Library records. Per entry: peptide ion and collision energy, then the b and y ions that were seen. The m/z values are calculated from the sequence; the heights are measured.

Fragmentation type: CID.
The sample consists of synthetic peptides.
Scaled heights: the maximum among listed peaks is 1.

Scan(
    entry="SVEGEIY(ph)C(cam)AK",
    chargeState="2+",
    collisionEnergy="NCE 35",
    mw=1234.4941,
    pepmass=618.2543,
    Mz=[187.108, 218.150, 316.150, 367.651, 373.172, 378.181, 432.172, 460.683, 502.214, 525.204, 574.738, 621.210, 734.294, 858.328, 863.337, 920.358, 1018.359, 1049.401, 1089.396],
    abundance=[0.090, 0.030, 0.130, 0.050, 0.040, 0.160, 0.070, 0.020, 0.110, 1.000, 0.130, 0.050, 0.480, 0.070, 0.060, 0.690, 0.010, 0.350, 0.090],
    annotation=["b2", "y2", "b3", "y5(2+)", "b4", "y3", "y6(2+)", "y7(2+)", "b5", "y8(2+)", "y9(2+)", "y4", "y5", "b7", "y6", "y7", "b8", "y8", "b9"]
)

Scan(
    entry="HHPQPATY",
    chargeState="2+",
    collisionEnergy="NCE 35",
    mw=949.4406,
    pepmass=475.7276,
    Mz=[182.081, 250.622, 275.125, 283.129, 299.148, 334.667, 354.166, 385.191, 451.219, 500.236, 579.277, 597.289, 668.326, 676.330, 769.374],
    abundance=[0.210, 0.010, 0.270, 0.600, 0.040, 0.190, 0.050, 0.810, 0.870, 1.000, 0.010, 0.030, 0.730, 0.150, 0.280],
    annotation=["y1", "b4(2+)", "b2", "y2", "b5(2+)", "b6(2+)", "y3", "b7(2+)", "y4", "b4", "y5", "b5", "b6", "y6", "b7"]
)

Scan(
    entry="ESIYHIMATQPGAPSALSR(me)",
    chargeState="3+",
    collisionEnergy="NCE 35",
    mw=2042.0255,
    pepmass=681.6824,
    Mz=[230.648, 276.167, 322.690, 358.208, 435.246, 460.288, 499.275, 523.752, 547.320, 549.799, 585.317, 587.782, 630.288, 636.308, 644.373, 650.838, 664.819, 700.337, 715.410, 743.372, 748.864, 772.431, 857.441, 869.484, 874.413, 927.956, 945.450, 1046.498, 1174.556, 1399.667],
    abundance=[0.020, 0.020, 0.090, 0.010, 1.000, 0.020, 0.040, 0.030, 0.030, 0.040, 0.050, 0.250, 0.010, 0.050, 0.590, 0.030, 0.080, 0.170, 0.050, 0.020, 0.020, 0.080, 0.020, 0.670, 0.050, 0.050, 0.040, 0.040, 0.240, 0.020],
    annotation=["y4(2+)", "y2", "y6(2+)", "y7(2+)", "y9(2+)", "y4", "y10(2+)", "b9(2+)", "y5", "y11(2+)", "y12(2+)", "b10(2+)", "b5", "b11(2+)", "y6", "y13(2+)", "b12(2+)", "b13(2+)", "y7", "b6", "b14(2+)", "y8", "y16(2+)", "y9", "b7", "b18(2+)", "b8", "b9", "b10", "b13"]
)